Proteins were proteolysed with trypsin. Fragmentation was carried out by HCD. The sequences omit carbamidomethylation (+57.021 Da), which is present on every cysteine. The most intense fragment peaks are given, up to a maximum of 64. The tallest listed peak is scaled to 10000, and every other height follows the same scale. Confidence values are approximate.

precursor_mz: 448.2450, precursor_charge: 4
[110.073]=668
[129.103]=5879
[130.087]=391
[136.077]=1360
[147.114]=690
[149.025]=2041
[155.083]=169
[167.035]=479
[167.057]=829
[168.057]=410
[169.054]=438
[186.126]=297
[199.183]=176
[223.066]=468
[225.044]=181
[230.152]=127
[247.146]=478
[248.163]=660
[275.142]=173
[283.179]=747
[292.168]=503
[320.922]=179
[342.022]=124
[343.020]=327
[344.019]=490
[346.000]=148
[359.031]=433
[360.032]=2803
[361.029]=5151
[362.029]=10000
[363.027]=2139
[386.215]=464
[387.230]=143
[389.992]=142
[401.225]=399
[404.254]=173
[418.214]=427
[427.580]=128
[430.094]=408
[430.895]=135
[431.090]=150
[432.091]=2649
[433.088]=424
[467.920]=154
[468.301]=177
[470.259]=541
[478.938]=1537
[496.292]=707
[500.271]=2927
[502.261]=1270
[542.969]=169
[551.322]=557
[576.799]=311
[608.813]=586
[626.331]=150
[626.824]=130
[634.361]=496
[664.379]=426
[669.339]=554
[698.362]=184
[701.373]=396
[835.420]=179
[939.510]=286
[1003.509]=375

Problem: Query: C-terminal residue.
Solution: K, that is, lysine.

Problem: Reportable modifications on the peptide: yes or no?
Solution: Yes. Mods: oxidation on M12.

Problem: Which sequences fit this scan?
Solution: YKPGKGGVPAHM(+15.99)FGVTK - 0.99

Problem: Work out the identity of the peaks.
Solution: 110.07 imm(H) | 129.10 y1-H2O | 130.09 y1-NH3 | 136.08 imm(Y) | 147.11 y1 | 230.15 y2-H2O | 248.16 y2 | 275.14 b2-NH3 | 283.18 int. KPG | 292.17 b2 | 386.22 y7-CH4SO++ | 387.23 y4-NH3 | 404.25 y4 | 418.21 y7++ | 467.92 y14+++ | 470.26 y9-CH4SO++ | 496.29 int. PGKGGV | 500.27 y15+++ | 502.26 y9++ | 542.97 y16+++ | 551.32 y5 | 608.81 y12++ | 634.36 y6-CH4SO | 698.36 y6 | 701.37 y14++ | 835.42 y7 | 939.51 y9-CH4SO | 1003.51 y9

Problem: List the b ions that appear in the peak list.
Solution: b2.